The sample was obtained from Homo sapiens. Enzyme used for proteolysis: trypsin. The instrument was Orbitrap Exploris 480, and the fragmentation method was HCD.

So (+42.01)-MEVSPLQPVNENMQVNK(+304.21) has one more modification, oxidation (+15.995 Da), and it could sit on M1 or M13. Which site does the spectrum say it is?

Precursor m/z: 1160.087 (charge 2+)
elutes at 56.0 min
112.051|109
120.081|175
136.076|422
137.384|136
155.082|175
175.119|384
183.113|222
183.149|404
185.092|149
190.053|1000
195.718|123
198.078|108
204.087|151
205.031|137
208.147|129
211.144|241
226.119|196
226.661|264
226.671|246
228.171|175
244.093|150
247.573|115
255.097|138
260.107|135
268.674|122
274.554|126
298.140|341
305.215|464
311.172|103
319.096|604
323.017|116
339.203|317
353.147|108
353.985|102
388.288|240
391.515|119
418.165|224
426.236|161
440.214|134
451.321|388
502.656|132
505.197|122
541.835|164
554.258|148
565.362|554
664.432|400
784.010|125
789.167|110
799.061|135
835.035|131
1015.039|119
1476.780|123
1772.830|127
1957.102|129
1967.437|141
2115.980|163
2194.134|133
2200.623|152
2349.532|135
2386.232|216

M1 accounts for b1 at 190.053, b2 at 319.096 and b3 at 418.165, which M13 cannot do. So it is M1: (+42.01)-M(+15.99)EVSPLQPVNENMQVNK(+304.21).

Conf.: 0.99
Interpreted peaks: 190.053: b1; 255.097: b2-CH4SO; 305.215: tag ion; 311.172: internal-PVN; 319.096: b2; 339.203: internal-PLQ; 418.165: b3; 426.236: internal-SPLQ; 440.214: internal-PVNE; 451.321: y1; 505.197: b4; 554.258: internal-PVNEN; 565.362: y2; 664.432: y3; 1476.780: y10